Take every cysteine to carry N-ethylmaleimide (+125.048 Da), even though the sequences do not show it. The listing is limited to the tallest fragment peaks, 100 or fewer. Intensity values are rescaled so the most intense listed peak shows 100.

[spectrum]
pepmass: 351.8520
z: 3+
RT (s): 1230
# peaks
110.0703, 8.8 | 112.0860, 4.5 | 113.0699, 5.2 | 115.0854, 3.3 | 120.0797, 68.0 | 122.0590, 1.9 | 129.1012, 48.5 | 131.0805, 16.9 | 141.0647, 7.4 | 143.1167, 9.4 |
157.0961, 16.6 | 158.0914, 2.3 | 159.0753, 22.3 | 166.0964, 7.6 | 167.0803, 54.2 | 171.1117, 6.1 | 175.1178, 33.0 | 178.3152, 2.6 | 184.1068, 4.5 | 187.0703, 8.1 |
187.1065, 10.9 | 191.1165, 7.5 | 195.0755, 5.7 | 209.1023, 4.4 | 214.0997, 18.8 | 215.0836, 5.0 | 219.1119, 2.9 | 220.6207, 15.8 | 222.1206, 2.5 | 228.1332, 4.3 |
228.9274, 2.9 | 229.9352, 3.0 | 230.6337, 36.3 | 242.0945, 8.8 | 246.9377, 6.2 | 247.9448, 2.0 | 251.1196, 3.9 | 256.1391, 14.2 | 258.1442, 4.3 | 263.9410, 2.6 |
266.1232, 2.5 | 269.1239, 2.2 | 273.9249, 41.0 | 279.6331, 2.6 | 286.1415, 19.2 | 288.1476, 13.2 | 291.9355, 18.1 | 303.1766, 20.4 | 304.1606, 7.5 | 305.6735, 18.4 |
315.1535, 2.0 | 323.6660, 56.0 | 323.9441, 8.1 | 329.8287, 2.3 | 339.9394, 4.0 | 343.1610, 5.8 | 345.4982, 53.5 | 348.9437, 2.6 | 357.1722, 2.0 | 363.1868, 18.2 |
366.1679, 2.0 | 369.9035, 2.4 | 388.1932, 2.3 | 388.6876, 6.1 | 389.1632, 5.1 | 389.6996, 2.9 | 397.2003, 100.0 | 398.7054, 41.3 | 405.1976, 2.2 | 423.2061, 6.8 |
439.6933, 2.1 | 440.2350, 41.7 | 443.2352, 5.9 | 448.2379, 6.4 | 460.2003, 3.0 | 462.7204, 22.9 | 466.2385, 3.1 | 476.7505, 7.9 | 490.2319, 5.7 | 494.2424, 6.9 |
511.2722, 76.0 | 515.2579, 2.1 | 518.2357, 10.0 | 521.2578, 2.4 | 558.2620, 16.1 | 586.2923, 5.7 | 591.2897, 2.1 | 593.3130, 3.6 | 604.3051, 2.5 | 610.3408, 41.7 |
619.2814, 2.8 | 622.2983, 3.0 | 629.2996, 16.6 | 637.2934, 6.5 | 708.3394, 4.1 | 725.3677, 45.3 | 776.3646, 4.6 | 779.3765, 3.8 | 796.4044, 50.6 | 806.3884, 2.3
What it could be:
1. TGVADVAHQR, probability 99%
Calculated mass: 1052.5363 Da
Bond coverage: 9 of 9
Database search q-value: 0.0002
Protein match: Eukaryotic translation initiation factor 3 subunit B (PRT1, A0A0K3CEB3)
Protein's organism: Rhodotorula toruloides
Measured neutral mass: 1052.534 Da
Order not fixed by the main ion series: none
Assignments: 511.2722: y4; 796.4044: y7; 725.3677: y6; 440.2350: y3; 610.3408: y5; 398.7054: y7^2+; 175.1178: y1; 159.0753: b2; 303.1766: y2; 286.1415: int VAD; 305.6735: y5^2+; 363.1868: y6^2+; 131.0805: a2; 220.6207: y3^2+; 256.1391: y4^2+; 110.0703: immonium H; 476.7505: y9^2+; 141.0647: b2-H2O; 494.2424: y4-NH3; 423.2061: y3-NH3; 448.2379: y8^2+; 343.1610: int GVAD; 112.0860: immonium R-NH3; 228.1332: int GVA; 258.1442: b3; 708.3394: y6-NH3; 779.3765: y7-NH3; 593.3130: y5-NH3; 389.6996: y7-H2O^2+; 158.0914: y1-NH3

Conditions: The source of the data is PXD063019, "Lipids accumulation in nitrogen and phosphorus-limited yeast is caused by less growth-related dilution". Organisms in this study: Yarrowia lipolytica and Rhodotorula toruloides. Conditions of this sample: strain: IFO0880; material: cells; method: label-free data-dependent acquisition, Orbitrap Fusion Lumos. enzyme=trypsin. MS/MS fragmentation: HCD.